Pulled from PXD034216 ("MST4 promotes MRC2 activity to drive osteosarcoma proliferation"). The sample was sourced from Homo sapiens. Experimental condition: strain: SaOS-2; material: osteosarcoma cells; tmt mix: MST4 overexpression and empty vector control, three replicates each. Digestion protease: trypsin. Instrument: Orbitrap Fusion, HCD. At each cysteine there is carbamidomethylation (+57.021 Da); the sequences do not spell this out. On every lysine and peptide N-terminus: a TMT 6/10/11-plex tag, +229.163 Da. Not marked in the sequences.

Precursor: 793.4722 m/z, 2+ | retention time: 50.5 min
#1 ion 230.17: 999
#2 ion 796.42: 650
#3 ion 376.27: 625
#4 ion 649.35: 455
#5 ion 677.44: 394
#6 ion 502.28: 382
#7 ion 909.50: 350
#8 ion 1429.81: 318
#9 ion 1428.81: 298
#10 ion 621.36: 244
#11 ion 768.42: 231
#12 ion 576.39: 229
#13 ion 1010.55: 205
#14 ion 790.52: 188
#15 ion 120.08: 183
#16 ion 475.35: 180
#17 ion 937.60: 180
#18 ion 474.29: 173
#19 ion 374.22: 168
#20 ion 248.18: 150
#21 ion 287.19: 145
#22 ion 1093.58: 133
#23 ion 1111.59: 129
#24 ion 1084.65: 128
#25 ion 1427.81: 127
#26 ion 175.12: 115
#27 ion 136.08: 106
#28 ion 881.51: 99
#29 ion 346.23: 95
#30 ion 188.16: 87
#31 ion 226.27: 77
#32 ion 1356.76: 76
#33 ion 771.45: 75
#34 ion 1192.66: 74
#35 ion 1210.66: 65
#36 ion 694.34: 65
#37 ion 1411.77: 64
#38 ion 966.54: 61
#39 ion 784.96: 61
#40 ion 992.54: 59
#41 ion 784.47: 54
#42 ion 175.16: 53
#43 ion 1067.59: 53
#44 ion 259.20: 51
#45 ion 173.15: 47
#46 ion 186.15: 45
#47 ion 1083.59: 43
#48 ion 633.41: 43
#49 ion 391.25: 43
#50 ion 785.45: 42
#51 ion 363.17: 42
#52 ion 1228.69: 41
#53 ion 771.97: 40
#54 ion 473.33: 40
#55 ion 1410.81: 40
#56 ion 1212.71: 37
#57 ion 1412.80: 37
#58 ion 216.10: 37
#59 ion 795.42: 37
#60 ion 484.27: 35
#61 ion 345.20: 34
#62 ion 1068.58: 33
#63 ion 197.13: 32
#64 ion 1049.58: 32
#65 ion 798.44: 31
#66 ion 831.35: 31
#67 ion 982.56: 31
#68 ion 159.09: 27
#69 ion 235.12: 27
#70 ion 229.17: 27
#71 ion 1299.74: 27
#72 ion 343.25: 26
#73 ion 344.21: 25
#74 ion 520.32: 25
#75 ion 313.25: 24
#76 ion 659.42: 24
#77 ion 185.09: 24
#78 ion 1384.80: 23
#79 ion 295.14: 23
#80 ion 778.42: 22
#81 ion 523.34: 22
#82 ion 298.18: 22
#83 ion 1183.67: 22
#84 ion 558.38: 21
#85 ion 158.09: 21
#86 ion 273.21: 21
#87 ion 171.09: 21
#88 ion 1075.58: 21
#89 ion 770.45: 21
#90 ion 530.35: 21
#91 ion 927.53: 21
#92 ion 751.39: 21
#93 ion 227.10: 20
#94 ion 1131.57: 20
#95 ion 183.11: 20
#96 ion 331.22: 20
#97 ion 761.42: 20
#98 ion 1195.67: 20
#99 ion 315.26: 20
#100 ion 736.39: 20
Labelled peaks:
- 120.08: imm. F
- 216.10: int. SQ
- 230.17: tag ion
- 259.20: a1
- 287.19: b1
- 295.14: int. FF
- 346.23: a2
- 363.17: int. SQF
- 374.22: b2
- 376.27: y1
- 474.29: a3
- 475.35: y2
- 484.27: b3-H2O
- 502.28: b3
- 558.38: y3-H2O
- 576.39: y3
- 621.36: a4
- 649.35: b4
- 659.42: y4-H2O
- 677.44: y4
- 768.42: a5
- 784.47: precursor-H2O++
- 784.96: precursor-NH3++
- 790.52: y5
- 796.42: b5
- 881.51: a6
- 909.50: b6
- 937.60: y6
- 992.54: b7-H2O
- 1010.55: b7
- 1083.59: a8
- 1084.65: y7
- 1093.58: b8-H2O
- 1111.59: b8
- 1192.66: b9-H2O
- 1210.66: b9
- 1212.71: y8
- 1299.74: y9
ID: GSQFFITTVK
Probability: 99%
Modified residues: only the fixed ones | Theoretical neutral mass: 1584.9281 Da | Precursor mass error: +1.1 ppm | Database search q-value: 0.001 | Protein match: Peptidyl-prolyl cis-trans isomerase B (PPIB, P23284) | Neutral mass: 1584.930 Da | Residues the ladder does not order: none